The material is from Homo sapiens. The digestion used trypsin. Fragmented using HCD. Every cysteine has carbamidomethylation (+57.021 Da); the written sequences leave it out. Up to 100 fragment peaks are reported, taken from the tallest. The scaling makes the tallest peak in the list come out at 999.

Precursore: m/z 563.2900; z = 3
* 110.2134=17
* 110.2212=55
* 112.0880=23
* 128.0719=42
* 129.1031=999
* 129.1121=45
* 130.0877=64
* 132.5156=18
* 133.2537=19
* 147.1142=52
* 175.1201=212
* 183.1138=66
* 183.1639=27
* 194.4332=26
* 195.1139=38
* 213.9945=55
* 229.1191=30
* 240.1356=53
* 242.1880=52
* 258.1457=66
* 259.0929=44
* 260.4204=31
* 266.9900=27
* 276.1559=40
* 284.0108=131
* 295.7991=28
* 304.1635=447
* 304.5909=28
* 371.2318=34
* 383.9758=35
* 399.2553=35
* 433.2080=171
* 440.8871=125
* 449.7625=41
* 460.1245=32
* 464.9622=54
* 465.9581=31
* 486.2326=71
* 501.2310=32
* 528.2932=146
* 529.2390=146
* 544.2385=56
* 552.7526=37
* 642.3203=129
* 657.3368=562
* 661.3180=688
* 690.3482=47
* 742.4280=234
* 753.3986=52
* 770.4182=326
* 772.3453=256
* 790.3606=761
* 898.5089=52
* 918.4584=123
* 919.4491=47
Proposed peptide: KRNEELKEVEEER
ID confidence: good
Modified residues: none | Elemental formula: C69H118N22O27 | Calculated monoisotopic mass: 1686.8537 Da | Share of listed intensity explained: 65% | Protein match: DNA repair protein RAD50 (RAD50, Q92878) | Precursor neutral mass: 1686.848 Da
Peak identities:
| m/z | ion |
|---|---|
| 175.1201 | y1 |
| 304.1635 | y2 |
| 433.2080 | y3 |
| 661.3180 | y5 |
| 790.3606 | y6 |
| 918.4584 | y7 |
| 528.2932 | b4 |
| 657.3368 | b5 |
| 770.4182 | b6 |
| 898.5089 | b7 |
| 449.7625 | b7^2 |
| 544.2385 | y4-18 |
| 772.3453 | y6-18 |
| 753.3986 | b6-17 |
| 742.4280 | a6 |
| 229.1191 | internal EV |
| 240.1356 | internal KE-18 |
| 242.1880 | internal LK |
| 258.1457 | internal KE |
| 259.0929 | internal EE |
| 371.2318 | internal ELK |
| 529.2390 | internal RNEE |
| 112.0880 | imm(R-17) |